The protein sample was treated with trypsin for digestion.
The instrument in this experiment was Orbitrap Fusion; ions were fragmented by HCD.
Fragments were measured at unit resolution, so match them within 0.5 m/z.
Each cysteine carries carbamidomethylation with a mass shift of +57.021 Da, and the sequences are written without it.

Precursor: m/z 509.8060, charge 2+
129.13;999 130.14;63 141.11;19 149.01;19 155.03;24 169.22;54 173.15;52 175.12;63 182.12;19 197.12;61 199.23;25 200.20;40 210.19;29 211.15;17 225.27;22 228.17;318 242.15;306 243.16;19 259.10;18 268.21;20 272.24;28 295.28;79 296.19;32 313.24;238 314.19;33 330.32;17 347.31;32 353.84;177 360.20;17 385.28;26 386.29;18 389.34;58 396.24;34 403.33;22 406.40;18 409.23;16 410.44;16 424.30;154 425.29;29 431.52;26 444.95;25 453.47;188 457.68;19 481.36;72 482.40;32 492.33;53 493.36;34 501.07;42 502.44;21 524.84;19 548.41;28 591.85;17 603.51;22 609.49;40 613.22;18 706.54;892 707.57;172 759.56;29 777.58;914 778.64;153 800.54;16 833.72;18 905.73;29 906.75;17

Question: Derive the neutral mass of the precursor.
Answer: Taking the proton mass 1.00728 off the m/z and then multiplying by 2 gives 1017.597 Da.

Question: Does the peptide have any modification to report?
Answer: No reportable modification.

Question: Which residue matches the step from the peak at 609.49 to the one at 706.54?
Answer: That is a gap of 97.05, so it matches proline (P) (residue mass 97.05).

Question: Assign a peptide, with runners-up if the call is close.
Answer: IKAPVYATR
Estimated probability: 98%

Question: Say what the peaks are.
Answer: 777.58 -> y7; 706.54 -> y6; 242.15 -> b2; 313.24 -> b3; 453.47 -> y8^2; 353.84 -> y6^2; 707.57 -> y6 M+1; 778.64 -> y7 M+1; 295.28 -> b3-18; 175.12 -> y1; 389.34 -> y7^2; 609.49 -> y5; 347.31 -> y3; 759.56 -> y7-18; 905.73 -> y8; 225.27 -> b2-17; 906.75 -> y8 M+1

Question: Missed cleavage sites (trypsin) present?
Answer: 1, C-terminal to K2.

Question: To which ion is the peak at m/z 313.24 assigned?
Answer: That peak, m/z 313.24, is b3: the first 3 residues (IKA), charge 1+.